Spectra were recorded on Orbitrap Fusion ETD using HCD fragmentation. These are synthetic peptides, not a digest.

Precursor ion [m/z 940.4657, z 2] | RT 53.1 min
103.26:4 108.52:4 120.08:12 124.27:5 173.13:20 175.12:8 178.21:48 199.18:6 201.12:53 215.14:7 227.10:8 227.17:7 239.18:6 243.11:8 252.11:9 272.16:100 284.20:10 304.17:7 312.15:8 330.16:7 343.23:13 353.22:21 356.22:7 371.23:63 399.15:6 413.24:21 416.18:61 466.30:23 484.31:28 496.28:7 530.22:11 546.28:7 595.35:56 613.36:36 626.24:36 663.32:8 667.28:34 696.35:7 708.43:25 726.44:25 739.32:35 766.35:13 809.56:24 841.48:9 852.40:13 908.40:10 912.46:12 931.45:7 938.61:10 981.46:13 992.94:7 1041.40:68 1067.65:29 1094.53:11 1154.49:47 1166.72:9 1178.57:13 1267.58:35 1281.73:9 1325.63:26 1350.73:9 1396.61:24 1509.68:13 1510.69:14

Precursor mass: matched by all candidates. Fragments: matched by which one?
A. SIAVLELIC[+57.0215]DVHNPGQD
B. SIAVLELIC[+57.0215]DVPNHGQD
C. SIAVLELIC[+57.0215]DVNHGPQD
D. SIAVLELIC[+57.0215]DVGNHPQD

The answer is SIAVLELIC[+57.0215]DVHNPGQD, option A. Counting the matched b and y ions gives 16 for A, 13 for B, 14 for C and 13 for D.

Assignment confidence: 99%
Assigned peaks: 416.18 y4 | 530.22 y5 +N | 667.28 y6 +H | 766.35 y7 +V | 1041.40 y9 +C[+57.0215]D | 1154.49 y10 +I | 1267.58 y11 +L | 1396.61 y12 +E | 1509.68 y13 +L | 201.12 b2 +SI | 272.16 b3 +A | 371.23 b4 +V | 484.31 b5 +L | 613.36 b6 +E | 726.44 b7 +L | 1350.73 b12 | 399.15 y4-NH3 | 353.22 b4-H2O | 466.30 b5-H2O | 595.35 b6-H2O | 708.43 b7-H2O | 173.13 a2 | 343.23 a4 | 931.45 prec-H2O++ | 199.18 internal-LI-CO | 227.17 internal-LI | 252.11 internal-HN | 284.20 internal-IAV | 356.22 internal-LEL | 413.24 internal-AVLE | 1510.69 y13 M+1